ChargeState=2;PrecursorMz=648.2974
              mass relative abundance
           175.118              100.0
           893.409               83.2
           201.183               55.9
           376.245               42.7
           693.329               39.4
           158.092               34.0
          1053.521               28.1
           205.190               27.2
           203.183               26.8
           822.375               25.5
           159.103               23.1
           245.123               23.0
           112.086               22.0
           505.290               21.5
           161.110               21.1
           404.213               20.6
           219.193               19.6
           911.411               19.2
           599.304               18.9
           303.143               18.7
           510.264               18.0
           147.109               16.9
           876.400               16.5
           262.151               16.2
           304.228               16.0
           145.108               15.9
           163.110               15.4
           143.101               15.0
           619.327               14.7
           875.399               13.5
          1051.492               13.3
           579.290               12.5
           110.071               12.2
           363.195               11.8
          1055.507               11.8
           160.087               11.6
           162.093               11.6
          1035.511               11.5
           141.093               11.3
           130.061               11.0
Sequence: [+304.2054]-AENS[+79.9663]FTSR - secure, 99%
Mods: an iTRAQ 8-plex tag on the N-terminus and phosphorylation on S4
Molecular formula: C44[13C]7H83N15[15N]O21P
Theoretical neutral mass: 1294.5862 Da
Error: -4.6 ppm
Share of listed intensity explained: 42%
Bonds covered: 7 of 7
Protein's organism: Phaeodactylum tricornutum
Precursor neutral mass: 1294.580 Da
Residues whose order the peaks leave open: none
Ion assignments: 112.086 (Imm-R-NH3), 158.092 (y1-NH3), 175.118 (y1), 245.123 (y2-NH3), 262.151 (y2), 363.195 (y3), 376.245 (b1), 505.290 (b2), 510.264 (y4), 579.290 (y5-H3PO4), 599.304 (precursor-H3PO4²⁺), 619.327 (b3), 693.329 (y6-H3PO4), 822.375 (y7-H3PO4)

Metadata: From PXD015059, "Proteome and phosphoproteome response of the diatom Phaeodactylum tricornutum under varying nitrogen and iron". Sample from Phaeodactylum tricornutum. Conditions of this sample: material: cells. Cleaved with trypsin. Measured on LTQ Orbitrap Velos.